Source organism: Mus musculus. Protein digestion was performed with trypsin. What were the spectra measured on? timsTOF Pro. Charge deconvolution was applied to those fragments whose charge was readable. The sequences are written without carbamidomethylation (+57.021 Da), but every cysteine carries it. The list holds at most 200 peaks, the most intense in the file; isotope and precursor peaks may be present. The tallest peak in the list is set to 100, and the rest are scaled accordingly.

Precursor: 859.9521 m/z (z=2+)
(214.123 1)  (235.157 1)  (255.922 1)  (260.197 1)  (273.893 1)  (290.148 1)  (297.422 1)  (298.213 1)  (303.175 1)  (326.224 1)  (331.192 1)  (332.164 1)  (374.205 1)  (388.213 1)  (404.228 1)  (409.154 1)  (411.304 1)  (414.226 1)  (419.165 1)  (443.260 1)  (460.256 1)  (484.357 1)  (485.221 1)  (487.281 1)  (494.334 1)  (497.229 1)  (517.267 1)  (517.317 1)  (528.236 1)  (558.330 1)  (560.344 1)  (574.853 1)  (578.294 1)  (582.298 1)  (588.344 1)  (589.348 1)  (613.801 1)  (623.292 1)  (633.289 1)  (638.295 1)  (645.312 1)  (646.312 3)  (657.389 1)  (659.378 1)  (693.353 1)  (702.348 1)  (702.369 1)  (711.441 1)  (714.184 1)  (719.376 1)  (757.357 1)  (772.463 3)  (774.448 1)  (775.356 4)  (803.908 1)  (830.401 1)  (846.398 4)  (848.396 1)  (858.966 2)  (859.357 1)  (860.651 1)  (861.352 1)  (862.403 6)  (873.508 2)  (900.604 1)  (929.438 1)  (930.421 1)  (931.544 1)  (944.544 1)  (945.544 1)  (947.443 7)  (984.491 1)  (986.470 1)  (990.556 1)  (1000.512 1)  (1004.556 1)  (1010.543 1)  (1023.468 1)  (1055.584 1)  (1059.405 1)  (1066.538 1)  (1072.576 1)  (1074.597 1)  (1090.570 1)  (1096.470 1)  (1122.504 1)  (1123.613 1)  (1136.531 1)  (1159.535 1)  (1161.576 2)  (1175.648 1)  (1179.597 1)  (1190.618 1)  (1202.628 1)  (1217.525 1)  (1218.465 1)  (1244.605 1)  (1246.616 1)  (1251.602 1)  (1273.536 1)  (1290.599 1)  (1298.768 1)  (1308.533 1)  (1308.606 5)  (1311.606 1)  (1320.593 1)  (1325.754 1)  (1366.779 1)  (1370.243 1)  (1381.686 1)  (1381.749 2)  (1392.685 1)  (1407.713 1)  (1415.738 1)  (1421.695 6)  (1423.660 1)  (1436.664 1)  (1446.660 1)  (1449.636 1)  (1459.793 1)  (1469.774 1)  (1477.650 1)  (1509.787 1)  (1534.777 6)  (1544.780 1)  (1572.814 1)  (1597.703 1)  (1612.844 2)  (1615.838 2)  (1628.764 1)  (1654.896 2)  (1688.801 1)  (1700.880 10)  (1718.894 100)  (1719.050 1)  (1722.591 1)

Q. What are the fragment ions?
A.
| m/z | ion |
|---|---|
| 290.148 | y2 +DR |
| 517.267 | y4 +NL |
| 646.312 | y5 +E |
| 775.356 | y6 +E |
| 846.398 | y7 +A |
| 947.443 | y8 +T |
| 1161.576 | y9 +K[hydroxyisobutyryl] |
| 1308.606 | y10 +M[Oxidation] |
| 1421.695 | y11 +L |
| 1534.777 | y12 +I |
| 298.213 | b3 +LAI |
| 558.330 | b5 +LM[Oxidation] |
| 772.463 | b6 +K[hydroxyisobutyryl] |
| 873.508 | b7 +T |
| 944.544 | b8 +A |
| 1202.628 | b10 +EE |
| 1544.780 | b13 +NLD |
| 757.357 | y6-H2O |
| 929.438 | y8-H2O |
| 930.421 | y8-NH3 |
| 1244.605 | y10-CH4SO |
| 1290.599 | y10-H2O |
| 702.348 | y11-H2O^2 |
| 494.334 | b5-CH4SO |
| 1055.584 | b9-H2O |
| 1718.894 | precursor |
| 588.344 | int(ILM[Oxidation]K[hydroxyisobutyryl]) |

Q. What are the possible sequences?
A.
1. LAILM[Oxidation]K[hydroxyisobutyryl]TAEENLDR | strong